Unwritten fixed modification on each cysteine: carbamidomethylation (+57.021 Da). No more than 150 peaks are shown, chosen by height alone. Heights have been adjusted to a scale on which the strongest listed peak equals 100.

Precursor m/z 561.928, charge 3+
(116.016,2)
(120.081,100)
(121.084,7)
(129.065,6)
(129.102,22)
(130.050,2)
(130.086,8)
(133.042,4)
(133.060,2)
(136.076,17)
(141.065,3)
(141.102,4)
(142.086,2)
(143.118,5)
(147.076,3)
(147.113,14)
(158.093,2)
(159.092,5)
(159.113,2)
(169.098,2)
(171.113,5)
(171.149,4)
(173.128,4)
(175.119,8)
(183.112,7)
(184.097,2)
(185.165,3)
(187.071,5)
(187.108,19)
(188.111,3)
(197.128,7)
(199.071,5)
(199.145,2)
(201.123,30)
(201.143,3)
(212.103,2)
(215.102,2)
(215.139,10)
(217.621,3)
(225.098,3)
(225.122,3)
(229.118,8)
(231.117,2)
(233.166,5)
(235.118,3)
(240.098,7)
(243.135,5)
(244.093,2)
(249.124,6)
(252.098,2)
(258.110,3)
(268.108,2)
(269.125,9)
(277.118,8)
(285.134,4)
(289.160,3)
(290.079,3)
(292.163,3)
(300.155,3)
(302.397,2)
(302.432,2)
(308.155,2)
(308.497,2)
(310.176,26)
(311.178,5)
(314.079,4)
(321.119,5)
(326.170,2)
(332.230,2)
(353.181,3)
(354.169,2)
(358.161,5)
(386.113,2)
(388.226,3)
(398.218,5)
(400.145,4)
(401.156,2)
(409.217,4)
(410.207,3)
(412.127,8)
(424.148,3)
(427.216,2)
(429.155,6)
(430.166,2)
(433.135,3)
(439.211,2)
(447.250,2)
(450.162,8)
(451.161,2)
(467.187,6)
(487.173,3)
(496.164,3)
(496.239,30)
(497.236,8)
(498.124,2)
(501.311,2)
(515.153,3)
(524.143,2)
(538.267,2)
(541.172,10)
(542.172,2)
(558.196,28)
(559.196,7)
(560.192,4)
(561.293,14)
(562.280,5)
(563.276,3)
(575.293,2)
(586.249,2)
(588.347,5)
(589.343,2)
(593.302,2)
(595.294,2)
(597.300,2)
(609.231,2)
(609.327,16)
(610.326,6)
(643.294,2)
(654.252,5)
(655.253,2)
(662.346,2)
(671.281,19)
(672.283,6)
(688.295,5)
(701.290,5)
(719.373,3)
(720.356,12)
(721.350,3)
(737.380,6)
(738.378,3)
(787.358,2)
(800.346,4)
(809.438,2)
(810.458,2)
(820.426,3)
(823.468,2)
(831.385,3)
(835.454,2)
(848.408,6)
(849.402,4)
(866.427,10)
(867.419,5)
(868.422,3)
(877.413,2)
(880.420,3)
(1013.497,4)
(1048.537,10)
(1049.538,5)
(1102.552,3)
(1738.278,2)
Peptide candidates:
* [Delta:H(2)C(2)]-QNCELFEQLGEYK - highly likely
PTMs: an acetaldehyde adduct on the N-terminus | Cleavages seen: 10 of 12 | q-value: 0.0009 | Taxon: Homo sapiens | Observed mass: 1682.762 Da | Stretches of unproven order: Q1-N2, G10-E11
Peak assignments:
mz,ion
120.081,Imm-F
121.084,Imm-F 13C
129.102,y1-H2O+
130.086,y1-NH3+
133.042,Imm-C(cam)
136.076,Imm-Y
143.118,internal LG-CO
147.076,y2-NH3++
147.113,y1+
171.113,internal LG
187.071,internal GE
215.139,internal EL-CO
225.122,internal EL-H2O
240.098,internal EQ-H2O
243.135,internal EL
249.124,internal FE-CO
252.098,b2-NH3+
258.110,internal EQ
269.125,b2+
277.118,internal FE
290.079,internal CE
292.163,y2-H2O+
300.155,internal LGE
310.176,y2+
311.178,y2+ 13C
401.156,a3+
412.127,b3-NH3+
429.155,b3+
496.239,y4+
541.172,b4-NH3+
542.172,b4-NH3+ 13C
558.196,b4+
559.196,b4+ 13C
609.327,y5+
610.326,y5+ 13C
654.252,b5-NH3+
655.253,b5-NH3+ 13C
671.281,b5+
672.283,b5+ 13C
719.373,y6-H2O+
720.356,y6-NH3+
737.380,y6+
738.378,y6+ 13C
800.346,b6-H2O+
848.408,y7-H2O+
866.427,y7+
1013.497,y8+

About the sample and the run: The sample analysed here came from Homo sapiens. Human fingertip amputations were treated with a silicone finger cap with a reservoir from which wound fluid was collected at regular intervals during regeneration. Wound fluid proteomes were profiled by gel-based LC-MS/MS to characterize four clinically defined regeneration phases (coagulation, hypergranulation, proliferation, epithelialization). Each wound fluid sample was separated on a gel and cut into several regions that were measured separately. The sample: material: wound fluid; clinical group: fingertip amputation wound; treatment: silicone finger cap. Proteolysis was carried out with trypsin. Instrument used: Q Exactive HF.